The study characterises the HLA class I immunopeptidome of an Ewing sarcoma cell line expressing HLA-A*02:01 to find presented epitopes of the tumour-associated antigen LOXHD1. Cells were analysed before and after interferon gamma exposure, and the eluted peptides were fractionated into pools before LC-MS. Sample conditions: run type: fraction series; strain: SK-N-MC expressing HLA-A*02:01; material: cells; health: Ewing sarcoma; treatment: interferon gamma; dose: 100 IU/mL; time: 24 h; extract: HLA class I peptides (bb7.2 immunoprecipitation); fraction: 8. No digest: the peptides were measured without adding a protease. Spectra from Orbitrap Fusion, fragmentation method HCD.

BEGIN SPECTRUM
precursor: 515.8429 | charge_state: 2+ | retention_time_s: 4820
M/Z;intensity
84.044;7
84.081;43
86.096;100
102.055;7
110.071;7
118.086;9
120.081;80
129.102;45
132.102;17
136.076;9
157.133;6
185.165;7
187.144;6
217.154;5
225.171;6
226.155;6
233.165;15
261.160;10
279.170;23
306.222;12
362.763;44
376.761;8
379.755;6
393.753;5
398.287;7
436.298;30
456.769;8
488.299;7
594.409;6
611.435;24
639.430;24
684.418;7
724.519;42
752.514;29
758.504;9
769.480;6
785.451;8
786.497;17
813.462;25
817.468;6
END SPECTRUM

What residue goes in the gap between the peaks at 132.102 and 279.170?
A residue mass of 147.068, that of phenylalanine (F), matches the observed gap of 147.068.

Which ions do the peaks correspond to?
- 132.102: y1
- 279.170: y2
- 398.287: b3
- 639.430: b6
- 752.514: b7
- 376.761: b7^2
- 261.160: y2-H2O
- 611.435: a6
- 724.519: a7
- 84.081: immonium K-NH3
- 86.096: immonium L/I
- 120.081: immonium F

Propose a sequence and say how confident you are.
* RLKLGAIFL [98%]

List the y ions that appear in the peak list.
y1 and y2.

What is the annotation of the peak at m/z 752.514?
That's b7 at m/z 752.514, in other words the first 7 residues (RLKLGAI), charge 1+.

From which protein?
mRNA-capping enzyme (RNGTT, O60942), residues 225 to 233.

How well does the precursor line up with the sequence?
Against the calculated m/z of 515.8422, the error is +1.3 ppm.